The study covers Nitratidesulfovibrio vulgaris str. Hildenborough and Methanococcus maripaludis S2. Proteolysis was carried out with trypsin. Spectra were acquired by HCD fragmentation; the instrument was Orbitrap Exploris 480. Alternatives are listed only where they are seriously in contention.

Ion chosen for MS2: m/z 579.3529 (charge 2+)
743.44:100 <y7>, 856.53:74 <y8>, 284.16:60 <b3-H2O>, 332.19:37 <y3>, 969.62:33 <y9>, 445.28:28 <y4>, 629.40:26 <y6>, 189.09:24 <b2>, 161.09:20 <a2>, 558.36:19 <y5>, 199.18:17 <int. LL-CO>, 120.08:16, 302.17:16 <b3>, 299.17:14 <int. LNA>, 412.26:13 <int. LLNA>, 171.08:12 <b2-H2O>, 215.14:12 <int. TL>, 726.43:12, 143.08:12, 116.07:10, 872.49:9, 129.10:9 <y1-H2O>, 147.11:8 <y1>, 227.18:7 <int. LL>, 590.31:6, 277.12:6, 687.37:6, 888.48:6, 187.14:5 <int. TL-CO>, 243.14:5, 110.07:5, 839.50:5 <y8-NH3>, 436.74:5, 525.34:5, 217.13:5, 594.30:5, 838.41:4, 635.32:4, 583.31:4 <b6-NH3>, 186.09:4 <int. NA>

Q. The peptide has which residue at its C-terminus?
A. Lysine (K).

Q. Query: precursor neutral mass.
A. First m/z − 1.00728, then × 2: 1156.691 Da.

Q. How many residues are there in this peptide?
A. It has 11 residues.

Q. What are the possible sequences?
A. {"STLLNALIGQK": "99%"}

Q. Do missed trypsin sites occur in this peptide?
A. Missed cleavages: none.